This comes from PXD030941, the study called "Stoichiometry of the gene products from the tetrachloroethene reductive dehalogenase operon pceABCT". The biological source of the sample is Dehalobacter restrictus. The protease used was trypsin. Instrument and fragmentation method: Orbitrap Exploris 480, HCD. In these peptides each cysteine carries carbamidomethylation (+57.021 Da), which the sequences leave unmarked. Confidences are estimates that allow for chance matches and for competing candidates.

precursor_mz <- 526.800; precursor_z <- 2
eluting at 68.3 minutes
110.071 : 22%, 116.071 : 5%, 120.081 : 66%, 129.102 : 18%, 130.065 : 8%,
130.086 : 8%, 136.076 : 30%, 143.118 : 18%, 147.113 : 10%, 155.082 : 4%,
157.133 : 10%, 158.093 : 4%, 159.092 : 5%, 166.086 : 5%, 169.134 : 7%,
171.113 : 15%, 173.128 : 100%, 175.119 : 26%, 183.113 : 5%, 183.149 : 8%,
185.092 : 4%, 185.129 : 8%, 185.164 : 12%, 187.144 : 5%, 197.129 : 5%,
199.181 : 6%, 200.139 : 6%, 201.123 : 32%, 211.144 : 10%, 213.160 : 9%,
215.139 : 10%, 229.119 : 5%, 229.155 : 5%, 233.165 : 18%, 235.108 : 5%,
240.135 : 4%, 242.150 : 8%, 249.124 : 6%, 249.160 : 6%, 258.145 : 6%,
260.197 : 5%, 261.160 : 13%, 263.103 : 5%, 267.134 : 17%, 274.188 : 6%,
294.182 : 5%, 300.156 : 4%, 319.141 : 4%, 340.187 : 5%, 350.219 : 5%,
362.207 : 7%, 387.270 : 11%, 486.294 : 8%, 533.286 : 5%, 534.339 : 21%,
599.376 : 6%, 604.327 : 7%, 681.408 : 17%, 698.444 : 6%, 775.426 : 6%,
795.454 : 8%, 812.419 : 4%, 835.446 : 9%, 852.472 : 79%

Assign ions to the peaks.
173.128 a2
852.472 y7
120.081 imm(F)
201.123 b2
175.119 y1
534.339 y4
233.165 internal-FL-CO
143.118 internal-LG-CO
681.408 y5
171.113 internal-LG
261.160 internal-FL
185.164 internal-LV-CO
387.270 y3
835.446 y7-NH3
213.160 internal-LV
795.454 y6
274.188 y2
258.145 b3
183.113 b2-H2O
319.141 internal-GNF
240.135 b3-H2O
158.093 y1-NH3

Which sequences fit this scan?
SLGNFFLVR
Assignment confidence: 99%

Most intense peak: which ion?
You are looking at a2 at m/z 173.128, which corresponds to the first 2 residues (SL), charge 1+, minus CO.

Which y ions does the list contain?
y1, y2, y3, y4, y5, y6 and y7.